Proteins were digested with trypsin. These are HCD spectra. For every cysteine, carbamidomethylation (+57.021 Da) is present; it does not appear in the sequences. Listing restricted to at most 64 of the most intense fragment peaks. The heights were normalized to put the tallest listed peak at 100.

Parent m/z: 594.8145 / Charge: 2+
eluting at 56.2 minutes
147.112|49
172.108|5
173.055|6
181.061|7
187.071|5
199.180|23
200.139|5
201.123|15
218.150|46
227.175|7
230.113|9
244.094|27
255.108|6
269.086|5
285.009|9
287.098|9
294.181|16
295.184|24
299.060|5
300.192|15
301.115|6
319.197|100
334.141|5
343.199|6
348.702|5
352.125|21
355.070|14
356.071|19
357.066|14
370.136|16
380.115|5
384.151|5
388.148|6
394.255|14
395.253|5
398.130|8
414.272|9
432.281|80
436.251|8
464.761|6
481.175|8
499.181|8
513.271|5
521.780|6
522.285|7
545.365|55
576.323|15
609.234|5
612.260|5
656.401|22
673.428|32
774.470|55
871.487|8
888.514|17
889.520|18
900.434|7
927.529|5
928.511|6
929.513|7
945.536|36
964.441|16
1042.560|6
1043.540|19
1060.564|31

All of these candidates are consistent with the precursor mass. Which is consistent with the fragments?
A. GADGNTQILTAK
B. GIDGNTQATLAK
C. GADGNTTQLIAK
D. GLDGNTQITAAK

The peptide is GADGNTQILTAK (A). Matched b and y ions per candidate: 12 for A, 3 for B, 9 for C and 3 for D.

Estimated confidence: firm
Fragment matches: 319.20 is y(3) | 432.28 is y(4) | 774.47 is y(7) | 545.37 is y(5) | 147.11 is y(1) | 218.15 is y(2) | 945.54 is y(9) | 673.43 is y(6) | 1060.56 is y(10) | 244.09 is b(3) | 199.18 is int IL-CO | 656.40 is y(6)-NH3 | 1043.54 is y(10)-NH3 | 889.52 is y(8) iso1 | 888.51 is y(8) | 201.12 is y(2)-NH3 | 414.27 is y(4)-H2O | 230.11 is int TQ | 287.10 is int DGN | 499.18 is b(6)-NH3 | 398.13 is b(5)-NH3 | 436.25 is y(8)-NH3++ | 871.49 is y(8)-NH3 | 522.29 is y(10)-H2O++ iso1 | 227.18 is int IL | 343.20 is int TQI | 521.78 is y(10)-H2O++ | 388.15 is int DGNT | 464.76 is y(9)-NH3++ | 928.51 is y(9)-NH3 | 1042.56 is y(10)-H2O | 173.06 is int DG | 301.12 is b(4) | 927.53 is y(9)-H2O | 200.14 is y(2)-H2O | 187.07 is int AD